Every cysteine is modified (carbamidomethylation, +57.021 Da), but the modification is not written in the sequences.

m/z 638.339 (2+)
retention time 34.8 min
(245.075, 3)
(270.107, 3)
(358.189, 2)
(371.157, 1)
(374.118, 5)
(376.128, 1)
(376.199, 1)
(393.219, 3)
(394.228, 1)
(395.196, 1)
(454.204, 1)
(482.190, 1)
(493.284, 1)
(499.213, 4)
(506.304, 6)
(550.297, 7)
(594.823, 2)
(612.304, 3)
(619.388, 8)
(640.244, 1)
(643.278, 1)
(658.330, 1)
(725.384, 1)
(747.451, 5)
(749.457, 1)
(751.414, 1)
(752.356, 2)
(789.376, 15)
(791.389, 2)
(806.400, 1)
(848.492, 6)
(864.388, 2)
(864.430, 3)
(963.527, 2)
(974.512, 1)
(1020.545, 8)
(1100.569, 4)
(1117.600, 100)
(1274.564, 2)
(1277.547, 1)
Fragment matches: y_3 (393.219), y_4 (506.304), y_5 (619.388), y_6 (747.451), y_7 (848.492), y_8 (963.527), y_9 (1020.545), y_10 (1117.600), y_11(2+) (594.823), y_3-NH3 (376.199), y_10-NH3 (1100.569), y_10-H2O(2+) (550.297), b_8-H2O (752.356), internal PGD (270.107), internal PGDT (371.157), internal PGDTQ (499.213)
Candidates, best first:
#1 SAPGDTQIIAFR [0.99]
Formula: C56H90N16O18
Theoretical neutral mass: 1274.6619 Da
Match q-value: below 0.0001
Protein match: Zinc-dependent metalloprotease, MMP subfamily 2 (CCNA_03467, A0A0H3CF07)
Order not fixed by the main ion series: A10-R12

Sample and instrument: Taxon: Caulobacter vibrioides NA1000. The sample was digested using trypsin. What were the spectra measured on? timsTOF Pro.